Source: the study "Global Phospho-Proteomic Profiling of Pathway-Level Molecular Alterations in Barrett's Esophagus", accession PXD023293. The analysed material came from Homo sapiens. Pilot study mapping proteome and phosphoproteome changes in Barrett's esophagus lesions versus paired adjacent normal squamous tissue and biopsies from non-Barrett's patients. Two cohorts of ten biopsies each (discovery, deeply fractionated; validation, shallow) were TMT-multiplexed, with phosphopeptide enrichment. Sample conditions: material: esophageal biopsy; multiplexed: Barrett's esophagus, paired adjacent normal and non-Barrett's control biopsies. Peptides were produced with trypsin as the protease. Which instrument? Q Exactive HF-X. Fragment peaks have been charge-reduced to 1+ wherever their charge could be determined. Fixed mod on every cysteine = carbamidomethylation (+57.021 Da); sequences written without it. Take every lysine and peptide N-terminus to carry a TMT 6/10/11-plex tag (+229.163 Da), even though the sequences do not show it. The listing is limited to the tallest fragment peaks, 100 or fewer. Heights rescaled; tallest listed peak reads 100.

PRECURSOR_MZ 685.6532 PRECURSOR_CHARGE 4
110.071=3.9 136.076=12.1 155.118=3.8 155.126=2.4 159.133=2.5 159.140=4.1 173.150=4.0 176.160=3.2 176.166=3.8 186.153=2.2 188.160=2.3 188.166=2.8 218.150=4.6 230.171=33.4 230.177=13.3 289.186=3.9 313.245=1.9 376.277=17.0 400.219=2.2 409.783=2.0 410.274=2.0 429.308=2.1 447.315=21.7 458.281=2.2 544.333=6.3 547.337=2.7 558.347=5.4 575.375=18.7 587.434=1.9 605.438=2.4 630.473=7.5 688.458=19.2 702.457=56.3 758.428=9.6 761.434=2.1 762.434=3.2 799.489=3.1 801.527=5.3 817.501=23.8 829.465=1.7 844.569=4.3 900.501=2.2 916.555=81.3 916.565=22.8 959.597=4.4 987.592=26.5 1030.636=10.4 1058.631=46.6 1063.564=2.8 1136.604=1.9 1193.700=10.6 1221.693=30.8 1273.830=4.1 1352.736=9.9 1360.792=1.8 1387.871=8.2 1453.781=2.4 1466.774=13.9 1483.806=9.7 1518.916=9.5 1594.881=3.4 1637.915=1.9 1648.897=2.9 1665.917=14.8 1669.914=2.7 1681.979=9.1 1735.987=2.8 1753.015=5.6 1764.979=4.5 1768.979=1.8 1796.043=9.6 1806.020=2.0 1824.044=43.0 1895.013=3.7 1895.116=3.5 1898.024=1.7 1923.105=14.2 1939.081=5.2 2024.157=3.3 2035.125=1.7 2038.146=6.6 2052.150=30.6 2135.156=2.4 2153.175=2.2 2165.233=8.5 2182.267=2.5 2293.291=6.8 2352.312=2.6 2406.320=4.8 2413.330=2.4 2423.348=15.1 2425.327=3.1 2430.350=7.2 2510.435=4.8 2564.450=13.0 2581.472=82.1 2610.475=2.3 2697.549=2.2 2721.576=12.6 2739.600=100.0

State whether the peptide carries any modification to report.
No, there is none to report.

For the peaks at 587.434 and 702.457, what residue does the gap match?
Subtraction gives 115.023, which matches the residue mass of aspartate (D) (115.027).

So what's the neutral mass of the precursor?
The expression (m/z − 1.00728) × 4 evaluates to 2738.584 Da.

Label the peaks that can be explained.
prec: 2739.60
b4: 916.56
b2: 702.46
b6: 1058.63
b10: 1824.04
cleaved tag: 230.17
b7: 1221.69
b12: 2052.15
b5: 987.59
y5: 817.50
y6: 916.57
y2: 447.32
y4: 688.46
y3: 575.38
y1: 376.28
b11: 1923.11
b9: 1466.77
imm. Y: 136.08
a7: 1193.70
a6: 1030.64
b8: 1352.74
a10: 1796.04
y9: 1518.92
y10: 1681.98
b13: 2165.23
y8: 1387.87
b14: 2293.29
y14: 2038.15
y11: 1753.02
y3-17: 558.35
b3: 801.53
y13: 1939.08
a5: 959.60
y7: 1273.83
a11: 1895.12
a12: 2024.16
y5-18: 799.49
y11-17: 1735.99
y15-18: 2135.16
y15: 2153.18
b10-18: 1806.02
b1: 587.43
b12-17: 2035.13

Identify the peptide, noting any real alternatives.
KDVDAAYMNKVELQAK
Certainty: almost certain, 99%
Other possibilities: none

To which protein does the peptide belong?
Keratin, type II cytoskeletal 6A (KRT6A, P02538), residues 272 to 287 (shared; other genes: 3).

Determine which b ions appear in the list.
b1, b2, b3, b4, b5, b6, b7, b8, b9, b10, b11, b12, b13 and b14.

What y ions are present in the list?
y1, y2, y3, y4, y5, y6, y7, y8, y9, y10, y11, y13, y14 and y15.

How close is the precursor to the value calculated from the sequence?
Theory gives m/z 685.6526; the error is then +0.9 ppm.